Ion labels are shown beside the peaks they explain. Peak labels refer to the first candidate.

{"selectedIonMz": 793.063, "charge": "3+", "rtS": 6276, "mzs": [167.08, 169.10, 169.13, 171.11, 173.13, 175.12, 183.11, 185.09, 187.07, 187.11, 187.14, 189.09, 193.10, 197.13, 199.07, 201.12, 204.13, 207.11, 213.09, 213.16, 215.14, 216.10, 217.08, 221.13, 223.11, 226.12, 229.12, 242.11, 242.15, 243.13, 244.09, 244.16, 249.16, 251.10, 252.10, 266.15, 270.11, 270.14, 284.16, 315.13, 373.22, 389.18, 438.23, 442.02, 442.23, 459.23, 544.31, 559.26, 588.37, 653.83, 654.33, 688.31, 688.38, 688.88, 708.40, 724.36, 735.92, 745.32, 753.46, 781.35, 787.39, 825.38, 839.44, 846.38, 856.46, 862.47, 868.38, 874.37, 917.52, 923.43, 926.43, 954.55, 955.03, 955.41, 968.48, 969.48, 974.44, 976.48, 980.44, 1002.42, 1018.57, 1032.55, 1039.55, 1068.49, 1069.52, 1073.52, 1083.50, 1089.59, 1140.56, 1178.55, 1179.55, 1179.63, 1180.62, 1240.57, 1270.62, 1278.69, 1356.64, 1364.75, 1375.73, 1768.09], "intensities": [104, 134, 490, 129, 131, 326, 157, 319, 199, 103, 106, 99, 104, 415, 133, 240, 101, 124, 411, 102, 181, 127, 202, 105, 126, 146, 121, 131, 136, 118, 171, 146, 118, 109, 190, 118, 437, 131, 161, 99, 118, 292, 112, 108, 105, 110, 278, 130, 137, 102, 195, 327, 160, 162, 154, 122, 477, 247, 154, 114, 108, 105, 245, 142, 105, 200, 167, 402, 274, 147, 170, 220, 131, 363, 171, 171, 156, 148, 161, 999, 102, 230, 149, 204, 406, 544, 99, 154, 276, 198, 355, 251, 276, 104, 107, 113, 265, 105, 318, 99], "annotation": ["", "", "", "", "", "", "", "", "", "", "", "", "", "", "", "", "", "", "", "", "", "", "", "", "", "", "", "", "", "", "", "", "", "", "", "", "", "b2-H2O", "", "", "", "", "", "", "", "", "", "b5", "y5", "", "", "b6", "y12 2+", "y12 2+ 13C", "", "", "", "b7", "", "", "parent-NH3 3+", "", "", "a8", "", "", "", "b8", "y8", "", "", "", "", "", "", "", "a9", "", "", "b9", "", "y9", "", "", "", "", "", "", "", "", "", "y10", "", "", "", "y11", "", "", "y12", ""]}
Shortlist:
1. MRAEAEGEQPVFDSLEAELKK, 99%
Modifications: none
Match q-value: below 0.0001
Protein: Plectin b (LOC115567390, A0A671WSJ2)
Location: 1189-1209
Residues whose order the peaks leave open: M1-A5, S14-E16, A17-K21

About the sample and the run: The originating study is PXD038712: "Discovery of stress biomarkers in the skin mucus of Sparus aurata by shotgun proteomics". The sample was prepared from Sparus aurata. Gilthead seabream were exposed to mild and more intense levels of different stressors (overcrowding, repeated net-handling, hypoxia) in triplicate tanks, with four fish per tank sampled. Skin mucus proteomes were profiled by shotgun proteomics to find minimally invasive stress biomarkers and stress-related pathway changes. The protein sample was treated with trypsin for digestion. Acquired on Q Exactive.